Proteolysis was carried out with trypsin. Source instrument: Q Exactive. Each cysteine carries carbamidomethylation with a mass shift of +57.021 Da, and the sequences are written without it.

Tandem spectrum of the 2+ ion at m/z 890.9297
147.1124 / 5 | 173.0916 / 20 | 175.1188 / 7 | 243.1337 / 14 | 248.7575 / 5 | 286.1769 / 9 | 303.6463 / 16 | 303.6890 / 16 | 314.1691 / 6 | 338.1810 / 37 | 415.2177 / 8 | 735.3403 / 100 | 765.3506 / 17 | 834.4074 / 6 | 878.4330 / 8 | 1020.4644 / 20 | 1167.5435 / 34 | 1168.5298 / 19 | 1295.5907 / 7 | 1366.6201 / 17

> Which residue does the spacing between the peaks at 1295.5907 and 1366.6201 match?
A difference of 71.0294 is observed; it matches alanine (A), residue mass 71.0371.

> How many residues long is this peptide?
Residue count: 16.

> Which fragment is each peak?
175.12 y1 +R
338.18 y2 +Y
735.34 y6
834.41 y7 +V
1020.46 y9 +EG
1167.54 y10 +F
1295.59 y11 +Q
1366.62 y12 +A
173.09 b2 +TA
286.18 b3 +L
415.22 b4 +E
243.13 LE internal
314.17 ALE internal

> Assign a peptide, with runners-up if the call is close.
1. TALEAQFEGVPGQDYR	very strong, 99%

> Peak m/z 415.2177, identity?
The peak at m/z 415.2177 comes from b4, that is, the first 4 residues (TALE), charge 1+.

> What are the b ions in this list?
b2, b3 and b4.

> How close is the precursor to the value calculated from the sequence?
Using the theoretical m/z of 890.9287, one obtains an error of +1.2 ppm.